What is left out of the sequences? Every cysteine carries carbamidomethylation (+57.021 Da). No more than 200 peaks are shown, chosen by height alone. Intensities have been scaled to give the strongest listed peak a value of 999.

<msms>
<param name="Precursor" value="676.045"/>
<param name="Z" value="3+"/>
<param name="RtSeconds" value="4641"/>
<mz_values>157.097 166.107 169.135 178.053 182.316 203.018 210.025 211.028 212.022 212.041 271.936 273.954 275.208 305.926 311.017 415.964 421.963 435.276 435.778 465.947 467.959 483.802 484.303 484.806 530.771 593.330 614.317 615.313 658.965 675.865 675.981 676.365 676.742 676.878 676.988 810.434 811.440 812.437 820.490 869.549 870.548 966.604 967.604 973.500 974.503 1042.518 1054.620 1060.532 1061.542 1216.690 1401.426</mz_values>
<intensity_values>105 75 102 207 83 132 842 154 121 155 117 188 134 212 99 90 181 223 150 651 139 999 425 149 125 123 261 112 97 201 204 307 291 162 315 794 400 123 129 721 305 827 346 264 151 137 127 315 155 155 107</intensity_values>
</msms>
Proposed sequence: KLEEGGPVYSPPAEVVVKK
Assignment confidence: 90%
Modified residues: none; Formula: C93H152N22O28; Monoisotopic mass: 2025.1146 Da; Matched intensity: 56%; Bonds covered: 6 of 18; Protein: Mitochondrial proton/calcium exchanger protein (LETM1, O95202); Protein positions: 133-151; Measured neutral mass: 2025.113 Da
Annotation: [(275.208, "y2"), (869.549, "y8"), (435.276, "y8^2"), (966.604, "y9"), (483.802, "y9^2"), (1216.690, "y11"), (614.317, "b6"), (810.434, "b8"), (973.500, "b9"), (1060.532, "b10"), (530.771, "b10^2"), (1042.518, "b10-18"), (593.330, "int(PPAEVV)"), (435.778, "y8^2 13C"), (484.303, "y9^2 13C"), (484.806, "y9^2 13C2"), (811.440, "b8 13C"), (812.437, "b8 13C2"), (870.548, "y8 13C"), (967.604, "y9 13C"), (974.503, "b9 13C"), (1061.542, "b10 13C")]

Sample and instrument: Organisms in this study: Homo sapiens and Mus musculus. Digestion: trypsin. Tandem mass spectra were obtained on Q Exactive.